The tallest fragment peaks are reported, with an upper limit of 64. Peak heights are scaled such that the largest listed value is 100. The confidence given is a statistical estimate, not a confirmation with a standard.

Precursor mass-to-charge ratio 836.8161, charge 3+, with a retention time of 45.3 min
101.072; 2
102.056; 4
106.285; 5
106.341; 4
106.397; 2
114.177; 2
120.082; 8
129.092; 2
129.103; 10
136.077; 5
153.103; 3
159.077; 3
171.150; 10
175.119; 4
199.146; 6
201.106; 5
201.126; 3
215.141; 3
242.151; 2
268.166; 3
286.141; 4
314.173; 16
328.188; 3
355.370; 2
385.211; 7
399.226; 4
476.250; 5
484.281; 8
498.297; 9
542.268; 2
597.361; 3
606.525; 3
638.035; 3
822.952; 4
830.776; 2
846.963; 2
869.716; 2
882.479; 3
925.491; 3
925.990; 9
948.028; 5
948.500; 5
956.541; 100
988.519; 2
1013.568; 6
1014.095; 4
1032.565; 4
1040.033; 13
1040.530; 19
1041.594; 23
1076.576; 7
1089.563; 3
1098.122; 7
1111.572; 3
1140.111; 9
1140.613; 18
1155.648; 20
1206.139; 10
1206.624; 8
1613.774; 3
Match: VVDLGIPGILLFGIPREKDETAR [high]
Formula: C114H190N30O33
Error: +6.1 ppm
Matched intensity: 54%
Bond coverage: 8 of 22
Measured neutral mass: 2507.426 Da
Order not fixed by the main ion series: P7-I9, L10-D19, E20-A22
Assigned peaks: 956.541 is y(17)++ | 1041.594 is y(19)++ | 1155.648 is y(21)++ | 314.173 is b(3) | 171.150 is a(2) | 484.281 is b(5) | 120.082 is imm(F) | 1098.122 is y(20)++ | 385.211 is int(VDLG) | 199.146 is b(2) | 476.250 is y(4) | 948.028 is y(17)-NH3++ | 175.119 is y(1) | 399.226 is int(DLGI) | 286.141 is int(DLG) | 822.952 is y(14)++ | 102.056 is imm(E) | 597.361 is b(6) | 268.166 is int(GIP) | 328.188 is int(VDL)

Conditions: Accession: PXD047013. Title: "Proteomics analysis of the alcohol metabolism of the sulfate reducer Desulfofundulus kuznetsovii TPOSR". The sample is from Desulfofundulus sp. TPOSR. Sample details: strain: TPOSR (DSM 110707); genome: GCF_011393055.1; material: cells; treatment: lactate (20 mM) as electron donor; time: mid-exponential phase. The peptides result from digestion with trypsin. Run on Orbitrap Exploris 480, fragmented with HCD.